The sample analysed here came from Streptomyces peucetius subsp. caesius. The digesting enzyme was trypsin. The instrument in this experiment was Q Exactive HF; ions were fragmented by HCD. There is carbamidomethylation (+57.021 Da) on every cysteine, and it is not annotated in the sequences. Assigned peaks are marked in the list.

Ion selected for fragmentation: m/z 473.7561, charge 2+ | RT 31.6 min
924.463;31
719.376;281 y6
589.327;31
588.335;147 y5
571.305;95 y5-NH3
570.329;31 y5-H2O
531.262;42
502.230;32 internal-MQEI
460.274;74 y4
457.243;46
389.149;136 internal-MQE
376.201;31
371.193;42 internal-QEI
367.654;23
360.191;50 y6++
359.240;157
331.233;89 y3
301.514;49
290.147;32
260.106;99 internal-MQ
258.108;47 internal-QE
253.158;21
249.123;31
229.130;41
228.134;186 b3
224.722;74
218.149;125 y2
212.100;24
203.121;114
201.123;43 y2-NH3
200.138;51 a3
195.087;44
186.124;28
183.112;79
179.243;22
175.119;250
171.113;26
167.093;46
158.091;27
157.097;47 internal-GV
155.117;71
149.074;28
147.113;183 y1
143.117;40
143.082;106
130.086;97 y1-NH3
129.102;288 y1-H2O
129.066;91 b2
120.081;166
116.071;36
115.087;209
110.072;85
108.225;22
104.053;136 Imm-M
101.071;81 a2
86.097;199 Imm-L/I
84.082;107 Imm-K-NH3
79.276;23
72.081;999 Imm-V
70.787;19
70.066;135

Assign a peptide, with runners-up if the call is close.
AGVMQEIAK
P(correct): 0.99

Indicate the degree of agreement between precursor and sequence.
The m/z should be 473.7550 in theory, so the error is +2.4 ppm.